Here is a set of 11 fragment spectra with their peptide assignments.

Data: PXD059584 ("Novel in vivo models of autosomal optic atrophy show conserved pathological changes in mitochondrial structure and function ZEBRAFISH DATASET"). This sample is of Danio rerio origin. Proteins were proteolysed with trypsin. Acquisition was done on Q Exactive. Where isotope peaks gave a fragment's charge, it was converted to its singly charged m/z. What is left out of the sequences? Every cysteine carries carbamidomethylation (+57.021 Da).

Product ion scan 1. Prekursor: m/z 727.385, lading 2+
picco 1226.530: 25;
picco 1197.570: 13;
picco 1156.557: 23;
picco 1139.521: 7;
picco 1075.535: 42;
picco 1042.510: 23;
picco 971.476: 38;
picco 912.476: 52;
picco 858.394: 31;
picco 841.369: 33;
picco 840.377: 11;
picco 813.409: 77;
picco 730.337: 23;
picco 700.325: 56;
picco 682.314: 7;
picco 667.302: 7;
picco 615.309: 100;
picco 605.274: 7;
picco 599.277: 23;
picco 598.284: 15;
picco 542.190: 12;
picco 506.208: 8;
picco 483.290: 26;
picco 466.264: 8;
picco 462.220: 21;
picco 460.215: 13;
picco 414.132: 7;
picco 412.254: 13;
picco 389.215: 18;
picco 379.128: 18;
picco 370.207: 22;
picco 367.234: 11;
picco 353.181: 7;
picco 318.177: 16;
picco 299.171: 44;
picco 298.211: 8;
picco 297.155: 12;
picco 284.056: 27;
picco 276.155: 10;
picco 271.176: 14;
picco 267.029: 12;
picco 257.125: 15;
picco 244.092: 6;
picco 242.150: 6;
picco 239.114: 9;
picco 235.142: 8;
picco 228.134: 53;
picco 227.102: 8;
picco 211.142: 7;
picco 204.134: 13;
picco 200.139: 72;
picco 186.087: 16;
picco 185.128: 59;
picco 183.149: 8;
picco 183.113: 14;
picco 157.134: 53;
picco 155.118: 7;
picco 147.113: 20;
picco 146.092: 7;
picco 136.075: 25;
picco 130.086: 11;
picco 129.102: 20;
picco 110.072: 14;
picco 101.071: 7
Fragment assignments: 147.11 [y1 +K], 204.13 [y2 +G], 318.18 [y3 +N], 389.22 [y4 +A], 615.31 [y6 +PE], 730.34 [y7 +D], 858.39 [y8 +Q], 971.48 [y9 +I], 1042.51 [y10 +A], 1156.56 [y11 +N], 185.13 [b2 +AI], 298.21 [b3 +I], 412.25 [b4 +N], 483.29 [b5 +A], 129.10 [y1-H2O], 130.09 [y1-NH3], 598.28 [y6-NH3], 840.38 [y8-H2O], 841.37 [y8-NH3], 1139.52 [y11-NH3], 466.26 [b5-NH3], 157.13 [a2], 299.17 [internal INA], 101.07 [immonium Q]
Match: AIINAIQDPEANGK [firm, 99%]

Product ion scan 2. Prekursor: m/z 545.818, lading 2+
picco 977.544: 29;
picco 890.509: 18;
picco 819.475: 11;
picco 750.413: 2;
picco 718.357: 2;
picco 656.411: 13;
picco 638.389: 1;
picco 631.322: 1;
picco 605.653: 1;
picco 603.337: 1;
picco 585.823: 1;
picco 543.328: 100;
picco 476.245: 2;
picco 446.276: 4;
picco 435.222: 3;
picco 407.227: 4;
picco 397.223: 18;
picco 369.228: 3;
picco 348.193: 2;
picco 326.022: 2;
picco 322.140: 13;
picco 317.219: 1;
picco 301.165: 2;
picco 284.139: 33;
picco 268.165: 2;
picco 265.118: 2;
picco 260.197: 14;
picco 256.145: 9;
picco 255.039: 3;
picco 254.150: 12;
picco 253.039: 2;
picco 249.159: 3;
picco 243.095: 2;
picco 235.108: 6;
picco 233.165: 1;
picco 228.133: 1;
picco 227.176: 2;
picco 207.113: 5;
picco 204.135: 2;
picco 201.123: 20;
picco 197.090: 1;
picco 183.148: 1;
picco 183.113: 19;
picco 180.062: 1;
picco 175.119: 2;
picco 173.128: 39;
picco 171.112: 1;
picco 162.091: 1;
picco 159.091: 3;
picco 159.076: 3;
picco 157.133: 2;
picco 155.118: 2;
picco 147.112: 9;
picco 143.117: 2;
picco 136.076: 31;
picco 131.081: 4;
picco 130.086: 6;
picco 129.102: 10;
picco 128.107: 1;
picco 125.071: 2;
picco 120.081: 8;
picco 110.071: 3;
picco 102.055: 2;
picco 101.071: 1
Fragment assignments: 147.11 [y1 +K], 260.20 [y2 +I], 446.28 [y3 +W], 543.33 [y4 +P], 656.41 [y5 +I], 819.48 [y6 +Y], 890.51 [y7 +A], 977.54 [y8 +S], 201.12 [b2 +IS], 435.22 [b4 +AY], 129.10 [y1-H2O], 130.09 [y1-NH3], 183.11 [b2-H2O], 254.15 [b3-H2O], 173.13 [a2], 407.23 [a4], 131.08 [internal SA-CO], 159.08 [internal SA], 207.11 [internal AY-CO], 235.11 [internal AY], 256.15 [internal PW-CO], 284.14 [internal PW], 322.14 [internal SAY], 348.19 [internal AYI], 397.22 [internal IPW], 136.08 [immonium Y], 159.09 [immonium W]
Match: ISAYIPWIK [firm, 99%]

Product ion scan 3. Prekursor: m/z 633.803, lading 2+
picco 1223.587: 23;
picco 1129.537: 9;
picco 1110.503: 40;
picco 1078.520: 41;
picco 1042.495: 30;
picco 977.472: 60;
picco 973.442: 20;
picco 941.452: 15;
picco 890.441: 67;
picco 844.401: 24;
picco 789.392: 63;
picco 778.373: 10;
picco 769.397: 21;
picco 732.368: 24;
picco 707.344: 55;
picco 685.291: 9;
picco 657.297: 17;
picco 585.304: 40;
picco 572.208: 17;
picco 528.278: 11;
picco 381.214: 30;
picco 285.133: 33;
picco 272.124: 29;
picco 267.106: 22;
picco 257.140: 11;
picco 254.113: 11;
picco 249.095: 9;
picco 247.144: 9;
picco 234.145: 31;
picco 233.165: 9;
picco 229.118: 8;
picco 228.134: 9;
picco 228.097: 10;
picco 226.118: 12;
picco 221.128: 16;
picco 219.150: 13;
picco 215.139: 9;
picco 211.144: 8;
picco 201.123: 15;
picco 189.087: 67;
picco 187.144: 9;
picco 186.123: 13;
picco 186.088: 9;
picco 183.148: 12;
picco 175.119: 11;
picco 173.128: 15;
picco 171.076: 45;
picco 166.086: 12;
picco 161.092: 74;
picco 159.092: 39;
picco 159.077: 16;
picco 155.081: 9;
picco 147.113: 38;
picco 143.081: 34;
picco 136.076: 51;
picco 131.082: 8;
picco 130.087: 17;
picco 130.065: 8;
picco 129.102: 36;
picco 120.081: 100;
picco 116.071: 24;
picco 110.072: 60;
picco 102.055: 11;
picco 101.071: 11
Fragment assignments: 147.11 [y1 +K], 234.15 [y2 +S], 381.21 [y3 +F], 528.28 [y4 +F], 585.30 [y5 +G], 732.37 [y6 +F], 789.39 [y7 +G], 890.44 [y8 +T], 977.47 [y9 +S], 1078.52 [y10 +T], 189.09 [b2 +TS], 129.10 [y1-H2O], 130.09 [y1-NH3], 171.08 [b2-H2O], 272.12 [b3-H2O], 161.09 [a2], 131.08 [internal TG-CO], 159.08 [internal TG], 120.08 [immonium F]
Match: TSTSTGFGFFSK [firm, 99%]

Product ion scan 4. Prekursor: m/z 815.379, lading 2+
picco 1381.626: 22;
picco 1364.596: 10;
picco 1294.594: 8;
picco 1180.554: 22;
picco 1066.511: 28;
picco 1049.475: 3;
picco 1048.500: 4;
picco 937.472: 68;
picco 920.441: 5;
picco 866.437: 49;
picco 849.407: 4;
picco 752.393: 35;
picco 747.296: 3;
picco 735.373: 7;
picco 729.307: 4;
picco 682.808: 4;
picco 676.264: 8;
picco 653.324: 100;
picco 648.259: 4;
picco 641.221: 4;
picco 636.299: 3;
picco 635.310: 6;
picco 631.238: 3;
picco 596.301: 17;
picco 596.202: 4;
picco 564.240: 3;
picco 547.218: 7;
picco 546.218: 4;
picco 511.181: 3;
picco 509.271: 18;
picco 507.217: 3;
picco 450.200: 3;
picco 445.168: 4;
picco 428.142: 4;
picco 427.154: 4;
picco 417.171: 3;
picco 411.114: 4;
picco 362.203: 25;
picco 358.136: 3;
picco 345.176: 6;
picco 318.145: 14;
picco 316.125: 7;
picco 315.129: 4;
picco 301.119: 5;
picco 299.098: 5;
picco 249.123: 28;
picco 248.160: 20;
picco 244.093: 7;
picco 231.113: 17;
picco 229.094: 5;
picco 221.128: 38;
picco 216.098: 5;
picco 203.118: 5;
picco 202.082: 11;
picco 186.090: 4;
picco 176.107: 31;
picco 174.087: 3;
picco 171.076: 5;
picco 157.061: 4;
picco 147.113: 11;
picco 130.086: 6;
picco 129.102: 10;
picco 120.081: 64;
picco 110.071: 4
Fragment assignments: 147.11 [y1 +K], 248.16 [y2 +T], 362.20 [y3 +N], 509.27 [y4 +F], 596.30 [y5 +S], 653.32 [y6 +G], 752.39 [y7 +V], 866.44 [y8 +N], 937.47 [y9 +A], 1066.51 [y10 +E], 1180.55 [y11 +N], 1294.59 [y12 +N], 1381.63 [y13 +S], 249.12 [b2 +FT], 450.20 [b4 +SN], 564.24 [b5 +N], 129.10 [y1-H2O], 130.09 [y1-NH3], 345.18 [y3-NH3], 635.31 [y6-H2O], 636.30 [y6-NH3], 735.37 [y7-NH3], 849.41 [y8-NH3], 920.44 [y9-NH3], 1048.50 [y10-H2O], 682.81 [y13-NH3++], 231.11 [b2-H2O], 318.15 [b3-H2O], 547.22 [b5-NH3], 676.26 [b6-NH3], 747.30 [b7-NH3], 1364.60 [b13-H2O], 221.13 [a2], 174.09 [internal SN-CO], 202.08 [internal SN], 216.10 [internal NT], 229.09 [internal NN], 244.09 [internal NE], 315.13 [internal NEA], 316.13 [internal SNN], 358.14 [internal NNE], 417.17 [internal TSNN], 445.17 [internal SNNE], 120.08 [immonium F]
Match: FTSNNEANVGSFNTK [firm, 99%]

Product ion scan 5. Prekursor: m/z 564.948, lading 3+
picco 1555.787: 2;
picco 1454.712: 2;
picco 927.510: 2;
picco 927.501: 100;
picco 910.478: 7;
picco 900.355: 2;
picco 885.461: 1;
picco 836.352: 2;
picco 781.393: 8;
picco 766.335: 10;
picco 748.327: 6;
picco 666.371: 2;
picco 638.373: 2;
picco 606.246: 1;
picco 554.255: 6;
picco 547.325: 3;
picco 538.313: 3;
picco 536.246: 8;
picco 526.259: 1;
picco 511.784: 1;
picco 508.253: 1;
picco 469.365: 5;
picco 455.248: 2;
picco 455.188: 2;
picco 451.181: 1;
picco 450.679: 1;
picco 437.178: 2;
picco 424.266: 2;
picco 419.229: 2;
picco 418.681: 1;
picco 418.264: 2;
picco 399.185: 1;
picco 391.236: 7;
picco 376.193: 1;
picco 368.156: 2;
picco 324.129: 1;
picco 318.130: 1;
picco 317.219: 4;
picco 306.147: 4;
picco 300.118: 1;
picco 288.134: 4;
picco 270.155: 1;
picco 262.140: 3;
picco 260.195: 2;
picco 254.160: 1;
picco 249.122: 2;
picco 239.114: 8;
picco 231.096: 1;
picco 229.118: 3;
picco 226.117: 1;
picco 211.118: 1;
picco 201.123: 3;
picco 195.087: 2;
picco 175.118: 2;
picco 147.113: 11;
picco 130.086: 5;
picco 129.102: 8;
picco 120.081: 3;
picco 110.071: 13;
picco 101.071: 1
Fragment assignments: 147.11 [y1 +K], 262.14 [y2 +D], 927.50 [y8], 1454.71 [y13], 239.11 [b2 +HT], 368.16 [b3 +E], 455.19 [b4 +S], 554.26 [b5 +V], 766.34 [b7 +PD], 129.10 [y1-H2O], 130.09 [y1-NH3], 910.48 [y8-NH3], 455.25 [y8-H2O++], 437.18 [b4-H2O], 536.25 [b5-H2O], 748.33 [b7-H2O], 211.12 [a2], 526.26 [a5], 231.10 [internal TE], 254.16 [internal PR], 300.12 [internal TES-H2O], 318.13 [internal TES], 399.19 [internal SVPD], 424.27 [internal PRAV], 666.37 [internal PRAVNQ], 101.07 [immonium Q], 110.07 [immonium H]
Match: HTESVPDPRAVNQDK [firm, 99%]

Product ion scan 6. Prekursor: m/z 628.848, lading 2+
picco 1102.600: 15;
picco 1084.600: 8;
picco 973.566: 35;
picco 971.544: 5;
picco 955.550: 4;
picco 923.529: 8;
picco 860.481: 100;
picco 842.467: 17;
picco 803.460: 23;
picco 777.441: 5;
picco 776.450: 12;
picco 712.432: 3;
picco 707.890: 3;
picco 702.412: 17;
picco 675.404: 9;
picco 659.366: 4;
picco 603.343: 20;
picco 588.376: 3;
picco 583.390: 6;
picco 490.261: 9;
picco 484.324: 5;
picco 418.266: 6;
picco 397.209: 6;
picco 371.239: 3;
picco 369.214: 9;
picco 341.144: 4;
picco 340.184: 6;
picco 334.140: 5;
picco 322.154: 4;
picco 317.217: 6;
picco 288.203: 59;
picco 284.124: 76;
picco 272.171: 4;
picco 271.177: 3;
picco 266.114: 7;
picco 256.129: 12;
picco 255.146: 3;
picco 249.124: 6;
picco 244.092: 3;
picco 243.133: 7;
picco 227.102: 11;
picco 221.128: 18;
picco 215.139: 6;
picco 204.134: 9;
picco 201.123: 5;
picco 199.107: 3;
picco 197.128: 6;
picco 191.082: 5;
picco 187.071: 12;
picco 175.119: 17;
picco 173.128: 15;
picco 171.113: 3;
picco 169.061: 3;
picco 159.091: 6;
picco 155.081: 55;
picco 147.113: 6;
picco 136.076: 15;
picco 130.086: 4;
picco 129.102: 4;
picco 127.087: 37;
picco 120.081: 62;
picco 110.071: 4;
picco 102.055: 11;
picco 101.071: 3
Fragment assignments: 175.12 [y1 +R], 288.20 [y2 +L], 490.26 [y4 +SD], 603.34 [y5 +L], 702.41 [y6 +V], 803.46 [y7 +T], 860.48 [y8 +G], 973.57 [y9 +L], 1102.60 [y10 +E], 155.08 [b2 +GP], 284.12 [b3 +E], 397.21 [b4 +L], 271.18 [y2-NH3], 842.47 [y8-H2O], 955.55 [y9-H2O], 1084.60 [y10-H2O], 266.11 [b3-H2O], 127.09 [a2], 256.13 [a3], 369.21 [a4], 171.11 [internal LG], 173.13 [internal TV-CO], 199.11 [internal PE-CO], 201.12 [internal TV], 215.14 [internal EL-CO], 227.10 [internal PE], 243.13 [internal EL], 340.18 [internal PEL], 102.06 [immonium E]
Match: GPELGTVLSDLR [firm, 99%]

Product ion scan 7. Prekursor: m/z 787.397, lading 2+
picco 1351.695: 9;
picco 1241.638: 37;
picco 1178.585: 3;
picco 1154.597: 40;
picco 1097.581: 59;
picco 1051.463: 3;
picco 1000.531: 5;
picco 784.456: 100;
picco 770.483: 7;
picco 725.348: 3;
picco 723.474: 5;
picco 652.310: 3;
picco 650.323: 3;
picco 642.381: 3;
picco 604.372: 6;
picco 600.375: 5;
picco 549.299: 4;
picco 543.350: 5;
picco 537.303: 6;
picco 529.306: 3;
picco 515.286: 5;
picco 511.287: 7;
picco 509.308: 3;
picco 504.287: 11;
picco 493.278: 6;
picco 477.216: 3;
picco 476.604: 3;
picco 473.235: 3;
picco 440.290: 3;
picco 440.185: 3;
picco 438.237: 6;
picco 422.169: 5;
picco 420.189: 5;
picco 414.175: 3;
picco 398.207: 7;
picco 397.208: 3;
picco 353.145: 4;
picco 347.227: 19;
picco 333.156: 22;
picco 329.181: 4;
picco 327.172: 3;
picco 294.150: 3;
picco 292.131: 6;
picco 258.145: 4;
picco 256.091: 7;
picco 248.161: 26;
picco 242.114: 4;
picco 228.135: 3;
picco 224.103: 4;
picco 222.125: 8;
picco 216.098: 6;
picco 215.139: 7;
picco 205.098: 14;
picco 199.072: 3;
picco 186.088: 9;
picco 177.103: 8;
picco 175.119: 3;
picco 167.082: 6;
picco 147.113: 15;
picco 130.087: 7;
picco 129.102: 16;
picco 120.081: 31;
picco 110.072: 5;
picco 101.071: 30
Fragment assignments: 147.11 [y1 +K], 248.16 [y2 +T], 347.23 [y3 +V], 543.35 [y5 +PV], 600.38 [y6 +G], 784.46 [y8 +PS], 1000.53 [y10 +SE], 1097.58 [y11 +P], 549.30 [y11++], 1154.60 [y12 +G], 1241.64 [y13 +S], 205.10 [b2 +FG], 333.16 [b3 +Q], 420.19 [b4 +S], 477.22 [b5 +G], 129.10 [y1-H2O], 130.09 [y1-NH3], 1351.70 [y14-H2O], 177.10 [a2], 186.09 [internal GQ], 216.10 [internal QS], 224.10 [internal SGP-H2O], 242.11 [internal SGP], 438.24 [internal PSGPV], 537.30 [internal PSGPVV], 101.07 [immonium Q], 120.08 [immonium F]
Match: FGQSGPSEPSGPVVTK [firm, 99%]

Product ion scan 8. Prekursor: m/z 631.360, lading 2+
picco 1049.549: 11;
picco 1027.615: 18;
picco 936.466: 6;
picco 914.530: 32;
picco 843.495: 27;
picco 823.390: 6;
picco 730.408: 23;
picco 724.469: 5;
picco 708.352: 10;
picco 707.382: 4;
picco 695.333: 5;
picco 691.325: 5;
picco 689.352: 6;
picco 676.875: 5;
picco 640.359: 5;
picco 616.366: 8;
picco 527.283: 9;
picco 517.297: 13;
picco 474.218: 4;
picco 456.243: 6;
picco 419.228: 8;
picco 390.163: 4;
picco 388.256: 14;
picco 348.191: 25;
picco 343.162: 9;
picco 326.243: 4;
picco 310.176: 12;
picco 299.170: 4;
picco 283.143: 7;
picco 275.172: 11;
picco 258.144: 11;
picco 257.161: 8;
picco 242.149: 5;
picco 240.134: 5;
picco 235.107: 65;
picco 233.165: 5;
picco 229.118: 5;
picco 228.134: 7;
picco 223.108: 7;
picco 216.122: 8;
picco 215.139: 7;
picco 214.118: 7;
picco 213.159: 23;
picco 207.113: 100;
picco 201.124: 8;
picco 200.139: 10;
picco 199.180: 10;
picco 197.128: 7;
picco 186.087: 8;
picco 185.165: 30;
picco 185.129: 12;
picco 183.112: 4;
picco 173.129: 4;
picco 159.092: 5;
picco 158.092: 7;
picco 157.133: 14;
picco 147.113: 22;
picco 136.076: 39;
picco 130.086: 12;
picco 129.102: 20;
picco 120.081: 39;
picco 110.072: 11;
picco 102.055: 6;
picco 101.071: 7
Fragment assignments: 147.11 [y1 +K], 275.17 [y2 +Q], 388.26 [y3 +I], 517.30 [y4 +E], 616.37 [y5 +V], 730.41 [y6 +N], 843.50 [y7 +L], 914.53 [y8 +A], 1027.62 [y9 +L], 235.11 [b2 +SF], 348.19 [b3 +L], 419.23 [b4 +A], 129.10 [y1-H2O], 130.09 [y1-NH3], 257.16 [y2-H2O], 258.14 [y2-NH3], 207.11 [a2], 157.13 [internal LA-CO], 185.13 [internal LA], 200.14 [internal LN-CO], 201.12 [internal VE-CO], 214.12 [internal NV], 228.13 [internal LN], 229.12 [internal VE], 242.15 [internal IQ], 299.17 [internal ALN], 343.16 [internal NVE], 456.24 [internal LNVE], 101.07 [immonium Q], 102.06 [immonium E], 120.08 [immonium F]
Match: SFLALNVEIQK [firm, 99%]

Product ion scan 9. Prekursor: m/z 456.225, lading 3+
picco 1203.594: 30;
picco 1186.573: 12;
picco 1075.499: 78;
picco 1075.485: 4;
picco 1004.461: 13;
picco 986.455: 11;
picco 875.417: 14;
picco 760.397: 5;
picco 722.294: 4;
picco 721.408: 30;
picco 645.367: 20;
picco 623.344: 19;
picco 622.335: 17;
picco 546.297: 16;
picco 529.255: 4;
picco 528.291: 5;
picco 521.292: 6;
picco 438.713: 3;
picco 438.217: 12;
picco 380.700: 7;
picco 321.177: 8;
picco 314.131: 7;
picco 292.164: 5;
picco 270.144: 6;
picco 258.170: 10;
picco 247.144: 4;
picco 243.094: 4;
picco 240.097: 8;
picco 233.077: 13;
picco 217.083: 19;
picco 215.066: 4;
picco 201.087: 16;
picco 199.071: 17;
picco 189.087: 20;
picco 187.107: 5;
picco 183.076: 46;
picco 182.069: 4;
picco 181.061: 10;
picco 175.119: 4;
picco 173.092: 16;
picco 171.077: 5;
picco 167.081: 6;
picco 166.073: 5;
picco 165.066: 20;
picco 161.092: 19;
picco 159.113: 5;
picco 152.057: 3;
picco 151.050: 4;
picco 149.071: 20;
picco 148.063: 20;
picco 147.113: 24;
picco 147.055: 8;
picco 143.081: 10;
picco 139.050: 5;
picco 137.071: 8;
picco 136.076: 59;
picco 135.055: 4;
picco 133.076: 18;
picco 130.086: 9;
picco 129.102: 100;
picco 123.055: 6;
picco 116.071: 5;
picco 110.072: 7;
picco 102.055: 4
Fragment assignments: 147.11 [y1 +K], 546.30 [y4 +QRD], 645.37 [y5 +V], 760.40 [y6 +D], 380.70 [y6++], 875.42 [y7 +D], 438.22 [y7++], 1004.46 [y8 +E], 1075.50 [y9 +A], 1203.59 [y10 +K], 292.16 [b2 +YK], 722.29 [b6], 129.10 [y1-H2O], 130.09 [y1-NH3], 528.29 [y4-H2O], 986.46 [y8-H2O], 1186.57 [y10-NH3], 102.06 [immonium E], 136.08 [immonium Y]
Match: YKAEDDVQRDK [firm, 99%]

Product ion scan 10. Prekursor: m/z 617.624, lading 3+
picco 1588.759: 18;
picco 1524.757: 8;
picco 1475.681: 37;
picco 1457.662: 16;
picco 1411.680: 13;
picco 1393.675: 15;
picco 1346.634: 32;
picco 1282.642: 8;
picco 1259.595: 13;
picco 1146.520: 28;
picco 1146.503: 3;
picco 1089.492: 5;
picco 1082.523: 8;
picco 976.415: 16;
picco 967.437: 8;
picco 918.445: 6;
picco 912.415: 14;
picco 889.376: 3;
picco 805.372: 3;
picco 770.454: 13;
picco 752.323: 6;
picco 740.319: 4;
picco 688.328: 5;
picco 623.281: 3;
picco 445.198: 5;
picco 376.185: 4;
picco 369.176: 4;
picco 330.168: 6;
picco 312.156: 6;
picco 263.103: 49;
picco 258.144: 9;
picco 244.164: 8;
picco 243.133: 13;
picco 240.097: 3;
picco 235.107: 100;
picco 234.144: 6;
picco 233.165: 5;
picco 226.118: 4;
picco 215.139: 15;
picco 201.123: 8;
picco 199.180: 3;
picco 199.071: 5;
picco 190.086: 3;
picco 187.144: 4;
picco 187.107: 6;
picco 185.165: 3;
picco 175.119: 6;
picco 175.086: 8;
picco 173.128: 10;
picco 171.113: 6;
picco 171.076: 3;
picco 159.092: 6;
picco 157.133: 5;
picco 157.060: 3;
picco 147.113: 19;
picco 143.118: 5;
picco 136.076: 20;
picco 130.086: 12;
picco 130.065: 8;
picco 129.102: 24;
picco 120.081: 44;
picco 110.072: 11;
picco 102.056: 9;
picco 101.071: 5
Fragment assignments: 147.11 [y1 +K], 234.14 [y2 +S], 623.28 [y5 +QNM[+15.9949]], 752.32 [y6 +E], 889.38 [y7 +H], 445.20 [y7++], 976.42 [y8 +S], 1089.49 [y9 +L], 1146.52 [y10 +G], 1259.60 [y11 +L], 1346.63 [y12 +S], 1475.68 [y13 +E], 1588.76 [y14 +I], 263.10 [b2 +DF], 376.19 [b3 +I], 129.10 [y1-H2O], 130.09 [y1-NH3], 688.33 [y6-CH4SO], 912.42 [y8-CH4SO], 1082.52 [y10-CH4SO], 1282.64 [y12-CH4SO], 1411.68 [y13-CH4SO], 1457.66 [y13-H2O], 1524.76 [y14-CH4SO], 235.11 [a2], 143.12 [internal LG-CO], 171.11 [internal LG], 173.13 [internal SL-CO], 201.12 [internal SL], 215.14 [internal IE-CO], 243.13 [internal IE], 258.14 [internal SLG], 312.16 [internal IES-H2O], 330.17 [internal IES], 101.07 [immonium Q], 102.06 [immonium E], 110.07 [immonium H], 120.08 [immonium F]
Match: DFIESLGLSHEQNM[+15.9949]SK [firm, 99%]

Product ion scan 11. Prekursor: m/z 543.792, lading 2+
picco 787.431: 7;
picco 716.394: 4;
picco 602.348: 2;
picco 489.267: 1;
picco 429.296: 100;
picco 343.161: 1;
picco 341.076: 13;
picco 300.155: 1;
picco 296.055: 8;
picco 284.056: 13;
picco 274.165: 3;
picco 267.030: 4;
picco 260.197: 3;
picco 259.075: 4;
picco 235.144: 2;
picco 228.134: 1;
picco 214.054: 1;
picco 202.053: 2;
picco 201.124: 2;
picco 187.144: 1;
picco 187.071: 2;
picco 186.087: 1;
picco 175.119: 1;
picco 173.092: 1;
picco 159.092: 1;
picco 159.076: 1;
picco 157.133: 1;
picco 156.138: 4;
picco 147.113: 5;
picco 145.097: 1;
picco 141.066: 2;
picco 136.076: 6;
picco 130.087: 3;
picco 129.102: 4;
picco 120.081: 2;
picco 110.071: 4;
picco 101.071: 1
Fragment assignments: 147.11 [y1 +K], 260.20 [y2 +I], 489.27 [y4 +ND], 602.35 [y5 +L], 716.39 [y6 +N], 787.43 [y7 +A], 187.07 [b2 +AD], 300.16 [b3 +I], 129.10 [y1-H2O], 130.09 [y1-NH3], 159.08 [a2]
Match: ADIANLNDIK [good, 90%]